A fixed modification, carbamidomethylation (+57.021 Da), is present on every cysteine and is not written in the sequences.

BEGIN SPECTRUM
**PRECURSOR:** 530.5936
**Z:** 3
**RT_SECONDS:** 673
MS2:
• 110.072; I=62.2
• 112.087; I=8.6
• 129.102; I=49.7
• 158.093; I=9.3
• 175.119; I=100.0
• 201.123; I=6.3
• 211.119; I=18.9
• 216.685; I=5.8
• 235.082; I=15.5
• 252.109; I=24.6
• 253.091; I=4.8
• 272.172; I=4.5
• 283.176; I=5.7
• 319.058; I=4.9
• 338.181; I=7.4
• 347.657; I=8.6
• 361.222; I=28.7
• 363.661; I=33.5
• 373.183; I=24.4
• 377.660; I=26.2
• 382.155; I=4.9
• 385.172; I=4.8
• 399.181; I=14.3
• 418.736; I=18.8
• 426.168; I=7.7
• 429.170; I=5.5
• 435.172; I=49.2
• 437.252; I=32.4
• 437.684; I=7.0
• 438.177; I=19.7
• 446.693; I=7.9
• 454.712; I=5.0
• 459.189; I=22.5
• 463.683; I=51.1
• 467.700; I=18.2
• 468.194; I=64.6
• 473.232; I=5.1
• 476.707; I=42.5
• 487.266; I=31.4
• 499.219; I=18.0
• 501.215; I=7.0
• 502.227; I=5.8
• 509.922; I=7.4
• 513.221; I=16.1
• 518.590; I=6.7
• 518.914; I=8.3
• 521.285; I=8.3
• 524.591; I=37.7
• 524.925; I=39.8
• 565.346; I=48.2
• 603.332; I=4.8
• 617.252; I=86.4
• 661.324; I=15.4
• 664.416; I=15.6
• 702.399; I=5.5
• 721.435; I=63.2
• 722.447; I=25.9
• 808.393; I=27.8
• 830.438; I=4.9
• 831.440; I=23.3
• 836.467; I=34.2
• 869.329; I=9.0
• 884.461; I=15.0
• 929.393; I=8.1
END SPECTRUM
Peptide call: RTDEDHDGVKVYR
P(correct): 0.99
Molecular formula: C66H104N22O24 | Monoisotopic mass: 1588.7594 Da | Mass error: -0.3 ppm | Bonds covered: 10 of 12 | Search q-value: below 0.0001 | Source protein: Glycosyl transferase (FRAAL1901, Q0RPI0) | Residues: 48-60 | Order not shown by the fragments: R1-D3
Peak identities: imm(H) = 110.072, imm(R-NH3) = 112.087, y1-NH3 = 158.093, y1 = 175.119, int(DH) = 253.091, y4++ = 283.176, y2 = 338.181, y6++ = 361.222, b3 = 373.183, b6++ = 377.660, y7++ = 418.736, b7-H2O++ = 426.168, b7++ = 435.172, y3 = 437.252, b8++ = 463.683, y8++ = 487.266, b4 = 502.227, b9++ = 513.221, precursor-H2O+++ = 524.591, precursor-NH3+++ = 524.925, y4 = 565.346, b5 = 617.252, y5 = 664.416, y6 = 721.435, y7 = 836.467, b7 = 869.329

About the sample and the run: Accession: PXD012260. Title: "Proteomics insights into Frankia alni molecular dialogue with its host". Species sampled: Frankia alni ACN14a. Conditions of this sample: strain: ACN14a. The protease used was trypsin. Spectra from Q Exactive.